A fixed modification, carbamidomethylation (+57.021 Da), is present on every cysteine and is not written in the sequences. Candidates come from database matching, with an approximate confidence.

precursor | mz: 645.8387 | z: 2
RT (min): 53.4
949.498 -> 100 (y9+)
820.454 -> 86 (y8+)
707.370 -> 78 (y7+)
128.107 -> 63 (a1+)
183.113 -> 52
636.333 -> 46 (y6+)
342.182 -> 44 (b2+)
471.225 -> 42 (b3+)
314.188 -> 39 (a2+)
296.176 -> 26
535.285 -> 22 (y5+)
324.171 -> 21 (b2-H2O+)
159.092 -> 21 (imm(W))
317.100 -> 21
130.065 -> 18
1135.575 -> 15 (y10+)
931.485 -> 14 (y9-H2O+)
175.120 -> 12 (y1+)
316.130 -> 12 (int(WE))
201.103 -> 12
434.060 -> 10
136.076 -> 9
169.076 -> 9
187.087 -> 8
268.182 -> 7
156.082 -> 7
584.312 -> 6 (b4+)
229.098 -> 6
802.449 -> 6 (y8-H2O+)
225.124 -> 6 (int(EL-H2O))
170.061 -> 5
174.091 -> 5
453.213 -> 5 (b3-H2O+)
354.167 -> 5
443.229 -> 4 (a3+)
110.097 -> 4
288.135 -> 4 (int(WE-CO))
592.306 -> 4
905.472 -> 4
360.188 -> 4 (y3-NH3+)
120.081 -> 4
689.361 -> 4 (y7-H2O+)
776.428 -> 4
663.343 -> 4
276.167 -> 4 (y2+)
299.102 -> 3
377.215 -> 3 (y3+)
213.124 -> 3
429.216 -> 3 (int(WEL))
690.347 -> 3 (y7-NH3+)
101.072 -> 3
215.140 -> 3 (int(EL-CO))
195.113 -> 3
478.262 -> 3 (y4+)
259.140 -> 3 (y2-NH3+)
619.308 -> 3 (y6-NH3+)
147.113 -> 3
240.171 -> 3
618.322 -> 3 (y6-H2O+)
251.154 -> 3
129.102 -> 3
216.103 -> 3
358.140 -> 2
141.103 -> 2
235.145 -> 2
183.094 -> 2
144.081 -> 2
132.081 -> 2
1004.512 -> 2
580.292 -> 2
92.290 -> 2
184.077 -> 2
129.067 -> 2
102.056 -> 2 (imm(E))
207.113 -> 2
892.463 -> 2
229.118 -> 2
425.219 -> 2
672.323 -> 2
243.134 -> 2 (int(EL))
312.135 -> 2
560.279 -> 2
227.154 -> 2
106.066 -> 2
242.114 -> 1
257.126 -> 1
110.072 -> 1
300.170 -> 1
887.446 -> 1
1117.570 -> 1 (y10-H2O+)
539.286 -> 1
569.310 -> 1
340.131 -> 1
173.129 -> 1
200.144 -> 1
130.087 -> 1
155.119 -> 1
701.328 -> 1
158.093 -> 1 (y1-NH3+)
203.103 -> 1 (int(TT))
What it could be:
- (ac)-LWELATGTTTR [85%]
- anything else [15%]
Modified residues: acetylation on the N-terminus; Monoisotopic mass: 1289.6616 Da; Explained intensity: 69%; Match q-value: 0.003; Species: Gibberella zeae; Neutral mass: 1289.663 Da; Residues the ladder does not order: none

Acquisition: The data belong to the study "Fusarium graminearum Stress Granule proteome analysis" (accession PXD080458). The biological source of the sample is Fusarium graminearum. The study characterises heat shock-induced stress granule-like structures in the wheat pathogen Fusarium graminearum, using purification followed by RNA-seq and proteomics. Proteins in the stress granule-enriched fraction were compared with whole-cell lysate under heat shock to find putative stress granule components, such as the mRNA export factor FgYra1. The sample: extract: stress granule-enriched fraction. Digestion was done with trypsin. The mass spectrometer used for acquisition was Q Exactive.